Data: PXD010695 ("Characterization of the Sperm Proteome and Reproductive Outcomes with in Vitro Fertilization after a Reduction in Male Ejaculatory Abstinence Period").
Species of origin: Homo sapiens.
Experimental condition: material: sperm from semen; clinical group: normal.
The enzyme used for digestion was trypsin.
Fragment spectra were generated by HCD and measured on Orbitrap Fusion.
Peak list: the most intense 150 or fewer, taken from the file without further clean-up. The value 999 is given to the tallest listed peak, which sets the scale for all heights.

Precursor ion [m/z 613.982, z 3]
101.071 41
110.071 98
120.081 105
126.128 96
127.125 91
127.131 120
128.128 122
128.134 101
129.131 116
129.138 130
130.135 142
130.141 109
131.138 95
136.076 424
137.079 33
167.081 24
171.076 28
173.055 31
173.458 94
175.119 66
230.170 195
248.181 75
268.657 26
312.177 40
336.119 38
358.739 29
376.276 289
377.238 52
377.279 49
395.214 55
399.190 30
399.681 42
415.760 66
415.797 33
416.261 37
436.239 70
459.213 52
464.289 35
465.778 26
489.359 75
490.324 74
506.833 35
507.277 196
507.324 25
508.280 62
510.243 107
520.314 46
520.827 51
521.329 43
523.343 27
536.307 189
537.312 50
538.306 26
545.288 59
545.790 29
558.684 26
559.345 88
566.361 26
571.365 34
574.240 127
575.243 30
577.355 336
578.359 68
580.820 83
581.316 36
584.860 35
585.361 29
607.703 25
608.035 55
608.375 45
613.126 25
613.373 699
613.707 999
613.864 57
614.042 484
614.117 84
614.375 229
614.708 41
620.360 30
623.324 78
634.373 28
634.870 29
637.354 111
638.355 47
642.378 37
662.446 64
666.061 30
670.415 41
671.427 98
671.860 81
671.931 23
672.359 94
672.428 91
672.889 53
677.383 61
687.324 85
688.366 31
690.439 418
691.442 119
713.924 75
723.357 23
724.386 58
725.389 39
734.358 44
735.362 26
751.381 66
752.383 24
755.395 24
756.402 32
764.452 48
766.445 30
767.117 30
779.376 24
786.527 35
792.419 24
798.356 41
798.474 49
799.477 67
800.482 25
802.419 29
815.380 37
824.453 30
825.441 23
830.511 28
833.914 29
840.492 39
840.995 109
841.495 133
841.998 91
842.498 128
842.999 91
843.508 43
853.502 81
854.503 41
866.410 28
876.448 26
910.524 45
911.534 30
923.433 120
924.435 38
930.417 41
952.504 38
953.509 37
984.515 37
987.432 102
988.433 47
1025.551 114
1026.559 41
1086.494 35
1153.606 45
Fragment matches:
175.119,y1
312.177,y2
459.213,y3
574.240,y4
687.324,y5
815.380,y6
930.417,y7
987.432,y8
377.238,b1
490.324,b2
577.355,b3
690.439,b4
853.502,b5
910.524,b6
1025.551,b7
1153.606,b8
395.214,y3-CH4SO
510.243,y4-CH4SO
623.324,y5-CH4SO
751.381,y6-CH4SO
798.356,y6-NH3
399.190,y6-H2O^2
399.681,y6-NH3^2
866.410,y7-CH4SO
923.433,y8-CH4SO
1086.494,y9-CH4SO
559.345,b3-H2O
662.446,a4
336.119,YGD internal
101.071,immonium Q
110.071,immonium H
120.081,immonium F
136.076,immonium Y
230.170,tag ion
126.128,tag reporter
127.125,tag reporter
127.131,tag reporter
128.128,tag reporter
128.134,tag reporter
129.131,tag reporter
129.138,tag reporter
130.135,tag reporter
130.141,tag reporter
131.138,tag reporter
137.079,immonium Y+i
575.243,y4+i
578.359,b3+i
691.442,b4+i
752.383,y6-CH4SO+i
854.503,b5+i
911.534,b6+i
924.435,y8-CH4SO+i
988.433,y8+i
1026.559,b7+i
Peptide: (tmt)-FLSLYGDQIDM(ox)HR
P(correct): 99%
Modifications: a TMT 6/10/11-plex tag on the N-terminus and oxidation on M11
Calculated mass: 1838.9188 Da
Intensity explained: 41%
Bond coverage: 12 of 12
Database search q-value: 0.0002
From protein: Isochorismatase domain-containing protein 1 (ISOC1, Q96CN7)
Precursor neutral mass: 1838.924 Da
Order not fixed by the main ion series: none